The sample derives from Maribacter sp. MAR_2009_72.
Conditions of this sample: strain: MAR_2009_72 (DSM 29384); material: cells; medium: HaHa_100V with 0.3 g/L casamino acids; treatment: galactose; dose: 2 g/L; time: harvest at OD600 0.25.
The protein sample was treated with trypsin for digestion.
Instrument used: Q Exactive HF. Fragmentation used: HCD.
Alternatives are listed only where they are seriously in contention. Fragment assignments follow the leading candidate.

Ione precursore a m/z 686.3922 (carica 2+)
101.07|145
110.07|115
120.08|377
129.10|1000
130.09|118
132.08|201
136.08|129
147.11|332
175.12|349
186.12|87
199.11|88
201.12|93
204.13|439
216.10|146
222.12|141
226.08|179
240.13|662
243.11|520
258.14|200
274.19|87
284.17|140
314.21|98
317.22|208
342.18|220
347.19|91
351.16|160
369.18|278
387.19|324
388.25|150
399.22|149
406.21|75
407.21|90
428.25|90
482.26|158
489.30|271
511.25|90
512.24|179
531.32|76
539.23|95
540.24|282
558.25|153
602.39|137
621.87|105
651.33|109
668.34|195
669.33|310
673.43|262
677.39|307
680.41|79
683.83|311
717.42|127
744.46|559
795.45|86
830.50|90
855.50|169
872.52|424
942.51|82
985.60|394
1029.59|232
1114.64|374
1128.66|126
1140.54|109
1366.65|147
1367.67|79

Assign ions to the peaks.
147.11 y1 +K, 204.13 y2 +G, 317.22 y3 +L, 388.25 y4 +A, 489.30 y5 +T, 602.39 y6 +I, 673.43 y7 +A, 744.46 y8 +A, 872.52 y9 +Q, 985.60 y10 +L, 1114.64 y11 +E, 621.87 y12^2 +K, 258.14 b2 +EK, 387.19 b3 +E, 129.10 y1-H2O, 130.09 y1-NH3, 186.12 y2-H2O, 855.50 y9-NH3, 428.25 y9-NH3^2, 240.13 b2-H2O, 369.18 b3-H2O, 482.26 b4-H2O, 677.39 precursor-H2O^2, 101.07 Q immonium

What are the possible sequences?
EKELQAAITALGK, 0.90